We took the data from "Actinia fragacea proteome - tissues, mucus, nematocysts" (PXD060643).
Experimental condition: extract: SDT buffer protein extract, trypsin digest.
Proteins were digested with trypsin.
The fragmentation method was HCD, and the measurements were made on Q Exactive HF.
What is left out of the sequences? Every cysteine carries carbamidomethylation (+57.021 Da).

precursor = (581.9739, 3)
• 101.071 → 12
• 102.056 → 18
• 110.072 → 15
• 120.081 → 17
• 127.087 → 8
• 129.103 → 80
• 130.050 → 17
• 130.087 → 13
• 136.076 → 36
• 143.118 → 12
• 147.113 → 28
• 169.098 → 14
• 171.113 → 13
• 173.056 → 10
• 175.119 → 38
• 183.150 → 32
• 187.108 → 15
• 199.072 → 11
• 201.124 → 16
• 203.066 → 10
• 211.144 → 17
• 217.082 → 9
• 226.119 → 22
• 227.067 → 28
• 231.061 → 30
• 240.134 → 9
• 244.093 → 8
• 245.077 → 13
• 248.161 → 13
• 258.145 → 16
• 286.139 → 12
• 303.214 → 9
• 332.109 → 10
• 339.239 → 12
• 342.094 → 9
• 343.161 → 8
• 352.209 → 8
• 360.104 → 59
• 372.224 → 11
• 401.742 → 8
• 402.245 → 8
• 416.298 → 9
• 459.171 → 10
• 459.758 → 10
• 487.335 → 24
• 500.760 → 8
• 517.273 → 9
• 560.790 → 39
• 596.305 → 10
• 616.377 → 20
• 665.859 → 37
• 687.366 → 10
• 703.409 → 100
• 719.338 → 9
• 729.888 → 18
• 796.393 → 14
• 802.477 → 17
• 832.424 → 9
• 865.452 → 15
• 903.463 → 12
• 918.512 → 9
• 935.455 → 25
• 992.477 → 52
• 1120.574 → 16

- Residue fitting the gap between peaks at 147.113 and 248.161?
  The gap amounts to 101.048; the matching residue is threonine (T) at residue mass 101.048.

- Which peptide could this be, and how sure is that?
  N[Deamidated]GLGAPIKGPGNAGQYTK
Reliability: 0.95

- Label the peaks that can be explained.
  129.103: y1-H2O, 992.477: y10, 560.790: y11²⁺, 665.859: y13²⁺, 136.076: imm(Y), 147.113: y1, 935.455: y9, 226.119: internal GAP, 729.888: y15²⁺, 1120.574: y11, 258.145: a3, 248.161: y2, 130.087: y1-NH3, 101.071: imm(Q), 339.239: internal PIK, 286.139: b3, 173.056: b2, 596.305: y5, 343.161: b4

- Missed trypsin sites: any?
  After K8; 1 in total.

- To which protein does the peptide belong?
  Acidic mammalian chitinase-like (LOC116288316, A0A6P8HE76, Actinia tenebrosa), residues 277 to 294.